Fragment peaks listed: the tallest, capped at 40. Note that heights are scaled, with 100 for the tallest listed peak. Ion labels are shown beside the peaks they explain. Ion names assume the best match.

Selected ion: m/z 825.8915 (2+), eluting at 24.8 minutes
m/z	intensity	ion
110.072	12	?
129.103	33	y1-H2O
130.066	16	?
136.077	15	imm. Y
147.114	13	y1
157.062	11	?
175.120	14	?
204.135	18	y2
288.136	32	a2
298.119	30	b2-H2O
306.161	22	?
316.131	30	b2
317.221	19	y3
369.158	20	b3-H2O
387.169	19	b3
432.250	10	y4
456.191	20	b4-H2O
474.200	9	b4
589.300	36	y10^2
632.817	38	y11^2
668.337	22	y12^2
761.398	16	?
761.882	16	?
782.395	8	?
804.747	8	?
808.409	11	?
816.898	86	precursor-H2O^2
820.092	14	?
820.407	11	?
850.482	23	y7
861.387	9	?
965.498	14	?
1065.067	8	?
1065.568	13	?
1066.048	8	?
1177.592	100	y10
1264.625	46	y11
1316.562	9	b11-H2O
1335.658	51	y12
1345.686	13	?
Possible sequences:
1. EWASPDDYRVDLGK 0.90
Mods: none | Elemental formula: C73H107N19O25 | Monoisotopic mass: 1649.7686 Da | Precursor error: -0.1 ppm | Explained intensity: 75% | Bond coverage: 8 of 13 | Protein match: CRISPR-associated protein Csh2 (DEACI_0126, A0A8S0XCT7) | Protein's organism: Acididesulfobacillus acetoxydans | Precursor neutral mass: 1649.768 Da | Residues whose order the peaks leave open: E1-W2, P5-D7, Y8-V10

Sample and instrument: Biological source: Acididesulfobacillus acetoxydans. Conditions of this sample: strain: DSM 29876; material: cells; medium: anoxic basal medium with glycerol and yeast extract; time: mid-exponential phase; treatment: nitrate as electron acceptor (20 mM nitrate). The digestion used trypsin. Setup: Orbitrap Exploris 480, HCD.